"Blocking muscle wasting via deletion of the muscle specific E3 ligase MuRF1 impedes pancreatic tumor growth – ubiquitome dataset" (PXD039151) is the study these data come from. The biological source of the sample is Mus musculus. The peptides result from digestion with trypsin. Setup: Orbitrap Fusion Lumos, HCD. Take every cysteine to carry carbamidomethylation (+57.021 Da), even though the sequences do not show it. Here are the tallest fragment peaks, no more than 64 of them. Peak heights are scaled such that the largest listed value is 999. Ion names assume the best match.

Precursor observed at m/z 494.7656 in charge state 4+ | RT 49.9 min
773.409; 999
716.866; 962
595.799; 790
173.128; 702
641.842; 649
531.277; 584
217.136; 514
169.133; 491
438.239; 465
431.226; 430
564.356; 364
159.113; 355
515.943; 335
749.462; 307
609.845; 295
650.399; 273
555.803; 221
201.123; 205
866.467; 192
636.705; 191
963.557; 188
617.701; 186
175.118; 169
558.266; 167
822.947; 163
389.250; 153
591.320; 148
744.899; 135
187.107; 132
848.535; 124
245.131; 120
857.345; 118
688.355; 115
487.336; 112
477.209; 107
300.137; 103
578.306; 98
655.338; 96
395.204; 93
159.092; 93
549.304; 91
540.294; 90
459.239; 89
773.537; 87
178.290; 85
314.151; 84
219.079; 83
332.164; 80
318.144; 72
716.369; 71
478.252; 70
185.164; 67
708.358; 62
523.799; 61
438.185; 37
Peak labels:
175.118,y1
389.250,y3
438.239,y8++
531.277,y9++
595.799,y10++
716.866,y11++
478.252,y11+++
773.409,y12++
515.943,y12+++
822.947,y13++
866.467,y14++
245.131,b2
332.164,b3
431.226,b4
708.358,y11-NH3++
314.151,b3-H2O
217.136,a2
159.113,int(SV-CO)
187.107,int(SV)
219.079,int(MS)
558.266,int(K[+114.0429]EW)
159.092,imm. W
Interpretation: IMSVIK[+114.0429]EWGTGRDTLR
ID confidence: confident
Formula: C85H142N26O26S
Precursor mass error: +1.2 ppm
Share of listed intensity explained: 54%
From protein: Sarcoplasmic/endoplasmic reticulum calcium ATPase 1 (Atp2a1, Q8R429)
Organism: Mus musculus
Neutral mass: 1975.033 Da
Order taken from the database: I1-M2, G9-D13, T14-L15